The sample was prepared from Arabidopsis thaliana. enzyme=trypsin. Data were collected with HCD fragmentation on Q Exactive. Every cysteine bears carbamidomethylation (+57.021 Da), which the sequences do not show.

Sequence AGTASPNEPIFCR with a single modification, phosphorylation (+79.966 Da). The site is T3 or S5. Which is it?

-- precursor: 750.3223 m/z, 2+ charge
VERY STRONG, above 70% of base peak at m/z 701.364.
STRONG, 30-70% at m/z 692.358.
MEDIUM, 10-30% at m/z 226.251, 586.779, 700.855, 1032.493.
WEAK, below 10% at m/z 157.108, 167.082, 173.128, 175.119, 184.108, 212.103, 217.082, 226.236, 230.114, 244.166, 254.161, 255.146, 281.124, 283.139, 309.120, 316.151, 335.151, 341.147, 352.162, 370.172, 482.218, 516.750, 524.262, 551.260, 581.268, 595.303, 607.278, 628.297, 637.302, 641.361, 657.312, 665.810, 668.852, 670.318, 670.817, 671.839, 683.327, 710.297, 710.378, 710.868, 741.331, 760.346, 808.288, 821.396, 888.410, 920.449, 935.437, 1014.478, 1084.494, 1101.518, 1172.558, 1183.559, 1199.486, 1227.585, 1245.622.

b3 at 230.114 and y9 at 1199.486 will fit S5 but will not fit T3. The position is S5, as in AGTAS[+79.9663]PNEPIFCR.

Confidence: almost certain
Peak labels: 692.358 (y5), 1032.493 (y8), 586.779 (y10-H3PO4 2+), 482.218 (y3), 821.396 (y6), 175.119 (y1), 551.260 (y9-H3PO4 2+), 1101.518 (y9-H3PO4), 335.151 (y2), 935.437 (y7), 370.172 (b5-H3PO4), 637.302 (y11-H3PO4 2+), 212.103 (b3-H2O), 1199.486 (y9), 665.810 (y12-H3PO4 2+), 516.750 (y8 2+), 1172.558 (y10-H3PO4), 230.114 (b3), 1014.478 (y8-H2O), 283.139 (b4-H2O), 808.288 (b8), 157.108 (y1-H2O), 920.449 (b10-H3PO4), 595.303 (y4), 341.147 (int. PNE), 581.268 (b7-H3PO4)